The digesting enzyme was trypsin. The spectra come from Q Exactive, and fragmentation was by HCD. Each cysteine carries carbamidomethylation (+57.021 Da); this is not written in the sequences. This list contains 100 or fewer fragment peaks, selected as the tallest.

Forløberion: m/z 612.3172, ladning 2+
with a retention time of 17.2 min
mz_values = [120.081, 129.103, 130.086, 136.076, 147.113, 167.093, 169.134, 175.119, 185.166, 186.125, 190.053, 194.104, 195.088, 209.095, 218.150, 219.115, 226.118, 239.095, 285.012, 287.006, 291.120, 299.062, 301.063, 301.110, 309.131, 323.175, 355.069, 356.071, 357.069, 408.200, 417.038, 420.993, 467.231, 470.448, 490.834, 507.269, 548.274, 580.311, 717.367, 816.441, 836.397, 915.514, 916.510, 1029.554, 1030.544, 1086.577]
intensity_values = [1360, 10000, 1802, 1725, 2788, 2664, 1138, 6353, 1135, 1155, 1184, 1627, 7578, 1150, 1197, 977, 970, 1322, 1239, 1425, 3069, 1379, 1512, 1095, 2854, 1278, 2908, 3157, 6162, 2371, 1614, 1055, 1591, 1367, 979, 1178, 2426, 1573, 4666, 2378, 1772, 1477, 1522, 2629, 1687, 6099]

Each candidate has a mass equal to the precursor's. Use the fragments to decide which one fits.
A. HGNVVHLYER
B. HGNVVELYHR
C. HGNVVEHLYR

HGNVVHLYER, labeled A. b and y ions matched to peaks: 12 for A, 10 for B and 10 for C.

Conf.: very high, 99%
Fragment annotation: 175.119: y1, 467.231: y3, 580.311: y4, 717.367: y5, 816.441: y6, 915.514: y7, 1029.554: y8, 1086.577: y9, 195.088: b2, 309.131: b3, 408.200: b4, 507.269: b5, 291.120: b3-H2O, 167.093: a2, 136.076: imm(Y), 916.510: y7 isotope